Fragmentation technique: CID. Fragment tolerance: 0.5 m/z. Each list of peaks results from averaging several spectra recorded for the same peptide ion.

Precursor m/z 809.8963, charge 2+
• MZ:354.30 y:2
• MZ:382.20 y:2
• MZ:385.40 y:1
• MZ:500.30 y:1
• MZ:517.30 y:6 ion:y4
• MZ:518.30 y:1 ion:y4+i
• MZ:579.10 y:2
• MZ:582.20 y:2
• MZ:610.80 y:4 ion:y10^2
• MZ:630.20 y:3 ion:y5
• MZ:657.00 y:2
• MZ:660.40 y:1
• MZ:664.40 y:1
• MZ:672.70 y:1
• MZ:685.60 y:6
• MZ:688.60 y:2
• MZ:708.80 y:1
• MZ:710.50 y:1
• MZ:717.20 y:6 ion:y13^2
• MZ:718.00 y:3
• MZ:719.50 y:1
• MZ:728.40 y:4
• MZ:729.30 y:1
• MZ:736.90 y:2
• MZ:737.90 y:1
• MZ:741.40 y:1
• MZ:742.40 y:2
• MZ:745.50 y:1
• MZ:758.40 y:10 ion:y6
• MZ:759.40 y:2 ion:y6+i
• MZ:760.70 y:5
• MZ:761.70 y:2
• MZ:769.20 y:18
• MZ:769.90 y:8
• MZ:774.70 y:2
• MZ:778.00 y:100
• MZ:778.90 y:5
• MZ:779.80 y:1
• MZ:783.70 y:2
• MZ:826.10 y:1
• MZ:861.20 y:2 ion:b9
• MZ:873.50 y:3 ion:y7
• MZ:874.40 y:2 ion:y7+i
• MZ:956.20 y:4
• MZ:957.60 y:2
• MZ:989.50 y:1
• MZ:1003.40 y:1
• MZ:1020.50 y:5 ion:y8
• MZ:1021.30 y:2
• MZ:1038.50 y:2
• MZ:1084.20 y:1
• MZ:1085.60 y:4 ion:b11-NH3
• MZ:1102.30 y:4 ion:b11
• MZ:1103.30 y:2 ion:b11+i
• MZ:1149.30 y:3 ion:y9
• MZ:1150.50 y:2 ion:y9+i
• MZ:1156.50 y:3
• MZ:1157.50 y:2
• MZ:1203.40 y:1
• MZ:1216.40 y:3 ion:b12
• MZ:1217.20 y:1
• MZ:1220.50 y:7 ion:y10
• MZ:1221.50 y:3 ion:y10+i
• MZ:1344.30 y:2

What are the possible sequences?
ANGGVAEM[Oxidation]DKINQQK (very strong)

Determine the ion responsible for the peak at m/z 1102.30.
m/z: 1102.30 | Ion: b11 | Description: the first 11 residues (ANGGVAEMDKI), charge 1+

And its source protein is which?
Phosphoserine aminotransferase (serC, P23721), residues 258 to 272.

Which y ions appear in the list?
y4, y5, y6, y7, y8, y9, y10 and y13.